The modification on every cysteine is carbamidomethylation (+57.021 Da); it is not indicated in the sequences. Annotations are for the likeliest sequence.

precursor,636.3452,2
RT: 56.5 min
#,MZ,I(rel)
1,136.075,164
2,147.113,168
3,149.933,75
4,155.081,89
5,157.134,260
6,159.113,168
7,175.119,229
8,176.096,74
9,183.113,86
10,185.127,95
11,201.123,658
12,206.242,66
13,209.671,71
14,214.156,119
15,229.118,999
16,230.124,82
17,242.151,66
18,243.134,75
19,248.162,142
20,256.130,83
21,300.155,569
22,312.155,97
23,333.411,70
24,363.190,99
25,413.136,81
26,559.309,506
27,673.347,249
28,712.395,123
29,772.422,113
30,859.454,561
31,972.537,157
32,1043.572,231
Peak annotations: 147.11 (y1 +K); 248.16 (y2 +T); 363.19 (y3 +D); 559.31 (y5 +PV); 673.35 (y6 +N); 772.42 (y7 +V); 859.45 (y8 +S); 972.54 (y9 +I); 1043.57 (y10 +A); 229.12 (b2 +VE); 300.16 (b3 +A); 201.12 (a2); 157.13 (AI-CO internal); 185.13 (AI internal); 312.16 (PVD internal)
Candidate sequences: {"VEAISVNPVDTK": "99%"}
PTMs: none | Monoisotopic mass: 1270.6769 Da | Share of listed intensity explained: 74% | Cleavages seen: 9 of 11 | Residues the ladder does not order: V1-E2, P8-V9

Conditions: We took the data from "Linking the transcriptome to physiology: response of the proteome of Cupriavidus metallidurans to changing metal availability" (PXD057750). The sample was obtained from Cupriavidus metallidurans CH34. Ultrasonication, ultracentrifugation into soluble and membrane fractions, SP3 digestion with trypsin/Lys-C, C18 cleanup; 180 min nanoLC gradient, Orbitrap Exploris 480 with FAIMS, label-free. Sample conditions: medium: Tris-buffered mineral salt medium with sodium gluconate. enzyme=trypsin. Instrument: Orbitrap Exploris 480; fragmentation: HCD.